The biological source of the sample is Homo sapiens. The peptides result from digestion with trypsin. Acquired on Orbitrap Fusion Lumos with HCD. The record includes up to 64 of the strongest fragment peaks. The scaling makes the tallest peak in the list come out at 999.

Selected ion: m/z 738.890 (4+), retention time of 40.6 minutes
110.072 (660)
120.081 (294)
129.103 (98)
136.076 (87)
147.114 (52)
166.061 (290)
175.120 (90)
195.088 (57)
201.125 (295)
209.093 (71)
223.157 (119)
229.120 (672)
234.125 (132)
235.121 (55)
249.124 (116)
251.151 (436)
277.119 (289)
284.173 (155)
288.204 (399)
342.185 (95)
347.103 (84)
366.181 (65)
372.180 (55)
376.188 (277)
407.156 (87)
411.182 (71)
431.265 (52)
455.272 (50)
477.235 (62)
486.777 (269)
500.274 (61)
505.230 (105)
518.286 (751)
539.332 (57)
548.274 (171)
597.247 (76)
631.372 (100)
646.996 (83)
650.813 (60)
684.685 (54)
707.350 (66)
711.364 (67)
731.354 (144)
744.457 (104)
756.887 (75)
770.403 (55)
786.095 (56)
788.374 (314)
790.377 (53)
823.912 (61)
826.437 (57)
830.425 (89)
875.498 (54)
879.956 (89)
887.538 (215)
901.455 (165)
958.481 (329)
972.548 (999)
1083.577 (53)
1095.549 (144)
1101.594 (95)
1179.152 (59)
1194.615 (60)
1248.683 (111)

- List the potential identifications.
  #1 IHC[+57.0215]GEPLQIDHLVFVVHGIGPAC[+57.0215]DLR | fairly confident, 90%

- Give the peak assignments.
  y1 175.120
y2 288.204
y6 731.354
y6 2+ 366.181
y7 788.374
y8 901.455
y9 958.481
y10 1095.549
y10 2+ 548.274
y11 1194.615
y21 3+ 786.095
b2 251.151
b3 411.182
b5 597.247
b11 2+ 650.813
b12 2+ 707.350
b13 2+ 756.887
b14 2+ 830.425
b15 2+ 879.956
b18 3+ 684.685
a2 223.157
internal-C[+57.0215]GE 347.103
immonium H 110.072
immonium F 120.081

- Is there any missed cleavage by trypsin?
  No missed cleavages.

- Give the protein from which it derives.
  Triacylglycerol hydrolase DDHD2 (DDHD2, O94830), residues 205 to 230.

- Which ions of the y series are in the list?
  y1, y2, y6, y7, y8, y9, y10, y11 and y21.

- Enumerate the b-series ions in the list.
  b2, b3, b5, b11, b12, b13, b14, b15 and b18.